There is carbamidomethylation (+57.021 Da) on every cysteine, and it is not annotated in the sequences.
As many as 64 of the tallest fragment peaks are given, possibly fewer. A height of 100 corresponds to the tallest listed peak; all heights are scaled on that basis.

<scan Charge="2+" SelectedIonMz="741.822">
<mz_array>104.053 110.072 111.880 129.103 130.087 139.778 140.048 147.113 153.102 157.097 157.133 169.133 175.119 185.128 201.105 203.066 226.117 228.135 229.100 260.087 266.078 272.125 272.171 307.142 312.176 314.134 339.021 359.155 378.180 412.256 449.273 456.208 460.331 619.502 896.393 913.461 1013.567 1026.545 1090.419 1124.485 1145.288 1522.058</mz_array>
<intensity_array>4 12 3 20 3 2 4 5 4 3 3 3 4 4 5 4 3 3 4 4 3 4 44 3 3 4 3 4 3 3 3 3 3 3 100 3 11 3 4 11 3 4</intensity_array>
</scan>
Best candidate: VGDSPMPGSGGYACK (prob. 0.99)
Modifications: only the fixed ones | Calculated monoisotopic mass: 1481.6279 Da | Matched intensity: 56% | Bonds covered: 8 of 14 | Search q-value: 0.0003 | Protein: Uncharacterized protein (NEMVEDRAFT_v1g103627, A7S3Z9) | Protein positions: 194-208 | Taxon: Nematostella vectensis
Peaks accounted for:
ion	m/z
y9	896.393
a2	129.103
y11	1124.485
PM-CO internal	201.105
y1	147.113
b3	272.125
M immonium	104.053
PM internal	229.100
GDS internal	260.087
DS internal	203.066
b4	359.155
y2	307.142
b5	456.208
b2	157.097
y3	378.180
y1-NH3	130.087

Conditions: The sample is from Nematostella vectensis. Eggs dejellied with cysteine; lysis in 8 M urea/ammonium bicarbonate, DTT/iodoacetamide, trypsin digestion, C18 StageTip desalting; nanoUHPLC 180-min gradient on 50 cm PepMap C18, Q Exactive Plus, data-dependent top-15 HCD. Protease used: trypsin. Fragment peaks have been charge-reduced to 1+ wherever their charge could be determined.